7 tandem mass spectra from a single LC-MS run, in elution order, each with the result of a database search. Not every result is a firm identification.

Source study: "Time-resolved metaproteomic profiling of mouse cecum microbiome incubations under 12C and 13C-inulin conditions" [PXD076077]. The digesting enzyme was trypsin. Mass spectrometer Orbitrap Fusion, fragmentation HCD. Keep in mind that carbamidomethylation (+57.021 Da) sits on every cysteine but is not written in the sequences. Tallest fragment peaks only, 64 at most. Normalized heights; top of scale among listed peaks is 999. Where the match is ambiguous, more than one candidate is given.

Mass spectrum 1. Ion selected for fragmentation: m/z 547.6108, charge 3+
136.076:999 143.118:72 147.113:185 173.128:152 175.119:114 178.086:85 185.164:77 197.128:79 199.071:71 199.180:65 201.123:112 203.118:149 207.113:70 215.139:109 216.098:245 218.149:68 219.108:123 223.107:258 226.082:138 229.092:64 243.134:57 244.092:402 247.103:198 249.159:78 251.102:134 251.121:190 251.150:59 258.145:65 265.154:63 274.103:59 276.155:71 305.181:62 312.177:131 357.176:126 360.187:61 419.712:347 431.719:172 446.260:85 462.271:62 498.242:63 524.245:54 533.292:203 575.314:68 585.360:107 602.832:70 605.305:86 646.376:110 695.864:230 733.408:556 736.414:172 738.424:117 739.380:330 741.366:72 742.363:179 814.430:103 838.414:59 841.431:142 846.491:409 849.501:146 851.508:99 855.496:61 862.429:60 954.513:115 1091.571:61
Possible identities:
- YSGELHLVHWNSAK	near certain, 99%
Chemical formula: C75H109N21O21
Bond coverage: 11 of 13
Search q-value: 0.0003
Peak assignments: y(1) at 147.11, y(2) at 218.15, y(3) at 305.18, y(5) at 605.31, y(6) at 742.36, y(7) at 841.43, y(8) at 954.51, y(9) at 1091.57, y(10)^2 at 602.83, y(12)^2 at 695.86, y(13)^2 at 739.38, b(2) at 251.10, y(2)-17 at 201.12, a(2) at 223.11, int SGE at 274.10, imm. Y at 136.08

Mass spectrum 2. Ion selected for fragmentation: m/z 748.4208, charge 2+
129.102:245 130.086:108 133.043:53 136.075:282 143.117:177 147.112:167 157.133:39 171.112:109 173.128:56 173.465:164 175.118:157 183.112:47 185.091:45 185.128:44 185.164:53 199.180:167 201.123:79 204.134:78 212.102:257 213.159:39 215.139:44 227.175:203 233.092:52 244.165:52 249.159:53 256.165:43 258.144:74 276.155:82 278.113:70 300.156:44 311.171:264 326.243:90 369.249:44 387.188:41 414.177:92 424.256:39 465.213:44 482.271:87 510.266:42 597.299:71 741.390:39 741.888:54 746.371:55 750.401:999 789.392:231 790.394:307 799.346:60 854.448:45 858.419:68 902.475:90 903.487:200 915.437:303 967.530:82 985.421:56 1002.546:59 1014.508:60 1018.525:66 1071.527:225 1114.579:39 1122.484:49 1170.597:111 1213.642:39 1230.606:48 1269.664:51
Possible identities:
- IIVVGVGGGGNNAVNR	very likely, 90%
Chemical formula: C63H110N22O20
Bond coverage: 7 of 15
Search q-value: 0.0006
Peak assignments: y(1) at 175.12, y(9) at 858.42, y(10) at 915.44, y(11) at 1014.51, y(12) at 1071.53, y(13) at 1170.60, y(14) at 1269.66, b(2) at 227.18, b(3) at 326.24, a(2) at 199.18

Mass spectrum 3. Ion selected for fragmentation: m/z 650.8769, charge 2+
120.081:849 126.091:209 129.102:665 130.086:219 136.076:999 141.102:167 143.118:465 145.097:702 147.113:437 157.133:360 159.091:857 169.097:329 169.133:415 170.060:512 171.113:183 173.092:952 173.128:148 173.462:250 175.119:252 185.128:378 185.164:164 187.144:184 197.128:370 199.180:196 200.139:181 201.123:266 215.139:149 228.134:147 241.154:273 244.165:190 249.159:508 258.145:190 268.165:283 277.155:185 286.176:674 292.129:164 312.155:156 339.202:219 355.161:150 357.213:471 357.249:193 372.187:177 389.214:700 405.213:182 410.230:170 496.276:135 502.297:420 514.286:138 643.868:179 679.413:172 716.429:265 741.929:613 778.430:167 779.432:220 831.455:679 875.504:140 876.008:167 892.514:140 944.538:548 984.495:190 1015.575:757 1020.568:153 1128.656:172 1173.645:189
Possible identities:
- TALALDTIINQK	toss-up, 55%
- TAIAIDTIINQK	long shot, 20%
- TAIAIDTILNQK	long shot, 10%
- TAIALDTIINQK	long shot, 10%
Leucine and isoleucine cannot be told apart here.
Peak assignments (first sequence): y(1) at 147.11, y(3) at 389.21, y(4) at 502.30, y(6) at 716.43, y(7) at 831.46, y(8) at 944.54, y(9) at 1015.58, y(10) at 1128.66, b(2) at 173.09, b(3) at 286.18, b(4) at 357.21, y(1)-18 at 129.10, y(1)-17 at 130.09, y(2)-17 at 258.15, y(3)-17 at 372.19, b(3)-18 at 268.17, b(4)-18 at 339.20, a(2) at 145.10

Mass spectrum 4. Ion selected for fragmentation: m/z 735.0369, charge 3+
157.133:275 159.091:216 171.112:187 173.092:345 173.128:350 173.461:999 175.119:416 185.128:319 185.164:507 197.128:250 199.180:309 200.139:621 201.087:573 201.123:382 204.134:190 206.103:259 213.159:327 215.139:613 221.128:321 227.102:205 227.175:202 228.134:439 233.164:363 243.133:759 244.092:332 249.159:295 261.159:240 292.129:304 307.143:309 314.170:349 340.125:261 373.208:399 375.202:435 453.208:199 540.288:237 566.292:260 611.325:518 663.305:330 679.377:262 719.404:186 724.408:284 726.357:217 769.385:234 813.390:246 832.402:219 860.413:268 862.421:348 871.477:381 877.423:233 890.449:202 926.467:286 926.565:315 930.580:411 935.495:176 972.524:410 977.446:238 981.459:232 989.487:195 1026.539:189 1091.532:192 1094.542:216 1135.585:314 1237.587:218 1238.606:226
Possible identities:
- SDHILIGGGM[Oxidation]AYTFLAAQGHK	near certain, 99%
Chemical formula: C98H151N27O29S
Bond coverage: 10 of 20
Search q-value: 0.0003
Peak assignments: y(5) at 540.29, y(6) at 611.33, y(7) at 724.41, y(8) at 871.48, y(9) at 972.52, y(10) at 1135.59, b(3) at 340.13, b(4) at 453.21, b(5) at 566.29, b(6) at 679.38, b(16)^2 at 832.40

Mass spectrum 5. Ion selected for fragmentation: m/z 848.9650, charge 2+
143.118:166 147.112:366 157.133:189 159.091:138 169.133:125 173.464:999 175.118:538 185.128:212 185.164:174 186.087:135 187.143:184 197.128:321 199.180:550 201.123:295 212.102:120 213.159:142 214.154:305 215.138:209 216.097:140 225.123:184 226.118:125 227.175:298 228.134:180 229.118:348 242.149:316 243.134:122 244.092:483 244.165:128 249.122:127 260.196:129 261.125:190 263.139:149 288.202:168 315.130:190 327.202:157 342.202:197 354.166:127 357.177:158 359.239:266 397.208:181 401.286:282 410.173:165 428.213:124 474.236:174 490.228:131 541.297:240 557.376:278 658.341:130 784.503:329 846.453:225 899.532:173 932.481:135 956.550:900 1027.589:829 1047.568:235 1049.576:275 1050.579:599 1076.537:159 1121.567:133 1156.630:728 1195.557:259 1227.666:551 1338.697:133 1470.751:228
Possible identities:
- LLDQAEAGDNVGLLLR	near certain, 99%
Chemical formula: C73H125N21O25
Bond coverage: 11 of 15
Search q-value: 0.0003
Peak assignments: y(1) at 175.12, y(2) at 288.20, y(3) at 401.29, y(7) at 784.50, y(8) at 899.53, y(9) at 956.55, y(10) at 1027.59, y(11) at 1156.63, y(12) at 1227.67, y(14) at 1470.75, b(2) at 227.18, b(3) at 342.20, b(5) at 541.30, y(13)-17 at 1338.70, a(2) at 199.18, int AGD at 244.09, int DQA at 315.13, int LDQ at 357.18, int LDQA at 428.21

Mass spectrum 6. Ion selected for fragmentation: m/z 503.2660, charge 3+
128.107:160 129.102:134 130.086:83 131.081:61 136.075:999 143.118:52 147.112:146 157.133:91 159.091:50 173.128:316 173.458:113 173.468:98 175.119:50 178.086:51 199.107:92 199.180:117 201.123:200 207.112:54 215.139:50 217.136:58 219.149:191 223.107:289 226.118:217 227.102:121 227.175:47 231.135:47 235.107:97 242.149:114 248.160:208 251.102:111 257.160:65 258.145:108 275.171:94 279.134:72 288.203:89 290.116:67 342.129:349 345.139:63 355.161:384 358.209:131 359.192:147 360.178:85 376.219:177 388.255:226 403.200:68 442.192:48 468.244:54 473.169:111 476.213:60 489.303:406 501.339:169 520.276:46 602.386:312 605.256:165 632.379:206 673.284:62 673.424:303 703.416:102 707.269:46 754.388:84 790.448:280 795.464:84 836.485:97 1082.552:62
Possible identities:
- YSPQEISAMILQK	near certain, 99%
Chemical formula: C67H110N16O21S
Bond coverage: 10 of 12
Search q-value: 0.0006
Peak assignments: y(1) at 147.11, y(2) at 275.17, y(3) at 388.26, y(4) at 501.34, y(5) at 632.38, y(6) at 703.42, y(7) at 790.45, b(2) at 251.10, b(4) at 476.21, b(5) at 605.26, y(1)-18 at 129.10, y(1)-17 at 130.09, y(2)-18 at 257.16, y(2)-17 at 258.15, a(2) at 223.11, int SAM at 290.12, int PQE at 355.16, int ISAM at 403.20, int SPQE at 442.19, int PQEI at 468.24, imm. Y at 136.08

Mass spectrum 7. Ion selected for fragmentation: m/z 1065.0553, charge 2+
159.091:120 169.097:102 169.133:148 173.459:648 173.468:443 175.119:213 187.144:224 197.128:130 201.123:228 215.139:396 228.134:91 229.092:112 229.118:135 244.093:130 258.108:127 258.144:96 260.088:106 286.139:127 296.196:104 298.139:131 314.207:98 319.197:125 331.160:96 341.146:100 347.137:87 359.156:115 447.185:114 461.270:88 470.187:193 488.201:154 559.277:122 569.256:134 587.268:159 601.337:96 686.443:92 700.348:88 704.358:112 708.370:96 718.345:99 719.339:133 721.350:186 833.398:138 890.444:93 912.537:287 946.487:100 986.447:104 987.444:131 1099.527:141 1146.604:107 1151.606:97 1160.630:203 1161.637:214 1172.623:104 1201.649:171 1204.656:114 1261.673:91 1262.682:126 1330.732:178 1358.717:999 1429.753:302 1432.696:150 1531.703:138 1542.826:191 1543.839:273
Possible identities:
- EVSDGVIAPGYEPEALELLK	very likely, 90%
Chemical formula: C96H153N21O33
Bond coverage: 9 of 19
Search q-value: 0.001
Peak assignments: y(6) at 686.44, y(8) at 912.54, y(10) at 1204.66, y(11) at 1261.67, y(12) at 1358.72, y(13) at 1429.75, y(14) at 1542.83, b(2) at 229.12, b(5) at 488.20, b(6) at 587.27, b(7) at 700.35, b(3)-18 at 298.14, b(5)-18 at 470.19, b(6)-18 at 569.26, a(2) at 201.12, int SDG at 260.09, int VSDG at 359.16, int PGYE at 447.19, y(11) M+1 at 1262.68, y(14) M+1 at 1543.84